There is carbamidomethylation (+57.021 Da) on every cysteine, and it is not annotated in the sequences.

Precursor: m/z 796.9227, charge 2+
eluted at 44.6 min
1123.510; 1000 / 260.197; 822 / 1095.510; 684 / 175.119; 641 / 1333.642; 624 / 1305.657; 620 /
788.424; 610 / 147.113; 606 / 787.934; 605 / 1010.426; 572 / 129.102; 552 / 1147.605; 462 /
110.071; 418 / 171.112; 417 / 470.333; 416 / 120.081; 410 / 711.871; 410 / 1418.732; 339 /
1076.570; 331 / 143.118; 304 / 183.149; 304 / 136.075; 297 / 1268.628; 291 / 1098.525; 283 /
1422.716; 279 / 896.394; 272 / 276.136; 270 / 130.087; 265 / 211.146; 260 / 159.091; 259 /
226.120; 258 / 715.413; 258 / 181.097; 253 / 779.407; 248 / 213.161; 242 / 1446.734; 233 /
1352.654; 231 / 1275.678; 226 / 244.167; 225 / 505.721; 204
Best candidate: AVFQANQDNLPILK + a sodium ion in place of a proton (+21.982 Da) (site open)
Conf.: 0.90
Source protein: Sodium/potassium-transporting ATPase subunit alpha-1 (ATP1A1, Q08DA1) | Location: 429-442 | Taxon: Bos taurus | Precursor neutral mass: 1591.831 Da
Peaks accounted for: 1123.510 [b(10)] | 260.197 [y(2)] | 1333.642 [b(12)] | 1305.657 [a(12)] | 147.113 [y(1)] | 1010.426 [b(9)] | 129.102 [y(1)-H2O] | 1147.605 [y(10)] | 171.112 [b(2)] | 470.333 [y(4)] | 120.081 [F immonium] | 711.871 [y(12) 2+] | 1418.732 [a(13)] | 1076.570 [y(9)] | 143.118 [a(2)] | 183.149 [LP-CO internal] | 896.394 [b(8)] | 276.136 [FQ internal] | 130.087 [y(1)-NH3] | 211.146 [LP internal] | 1446.734 [b(13)] | 1275.678 [y(11)]

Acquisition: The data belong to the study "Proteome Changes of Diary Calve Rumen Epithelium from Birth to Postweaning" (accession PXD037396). Taxon: Bos taurus. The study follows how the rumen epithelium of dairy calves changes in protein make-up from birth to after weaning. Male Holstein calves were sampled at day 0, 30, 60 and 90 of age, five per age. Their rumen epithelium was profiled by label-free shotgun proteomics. The sample: strain: Holstein; material: rumen epithelium. Proteolysis was carried out with trypsin. MS/MS on Q Exactive HF, fragmentation by HCD.